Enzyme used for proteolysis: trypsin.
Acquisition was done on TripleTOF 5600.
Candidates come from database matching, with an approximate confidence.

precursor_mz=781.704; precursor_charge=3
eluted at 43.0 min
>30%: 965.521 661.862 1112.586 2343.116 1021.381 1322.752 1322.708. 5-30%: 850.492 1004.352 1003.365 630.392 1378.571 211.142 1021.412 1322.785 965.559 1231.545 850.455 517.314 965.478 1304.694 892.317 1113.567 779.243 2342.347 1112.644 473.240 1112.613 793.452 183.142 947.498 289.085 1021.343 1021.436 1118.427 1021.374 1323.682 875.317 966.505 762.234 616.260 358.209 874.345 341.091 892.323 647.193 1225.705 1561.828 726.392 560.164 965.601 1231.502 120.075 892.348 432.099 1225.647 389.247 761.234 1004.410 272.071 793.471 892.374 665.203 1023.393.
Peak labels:
  389.247 y_3
  965.521 y_8
  1112.586 y_9
  1225.647 y_10
  1322.708 y_11
  661.862 y_11^2+
  726.392 y_12^2+
  665.203 b_5
  779.243 b_6
  892.323 b_7
  1021.374 b_8
  1118.427 b_9
  1231.502 b_10
  1378.571 b_11
  947.498 y_8-H2O
  1304.694 y_11-H2O
  272.071 b_2-NH3
  432.099 b_3-NH3
  560.164 b_4-H2O
  647.193 b_5-H2O
  761.234 b_6-H2O
  875.317 b_7-NH3
  1003.365 b_8-H2O
  1004.352 b_8-NH3
Suggested sequence: QC(cam)C(cam)ESNLEPLFNGYIETLR
Estimated confidence: 90%
Modified residues: carbamidomethylation on C2 and carbamidomethylation on C3
Molecular formula: C100H155N27O34S2
Monoisotopic mass: 2342.0671 Da
Explained intensity: 46%
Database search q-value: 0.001
Precursor neutral mass: 2342.090 Da
Residues the ladder does not order: Q1-S5, N12-E16, T17-R19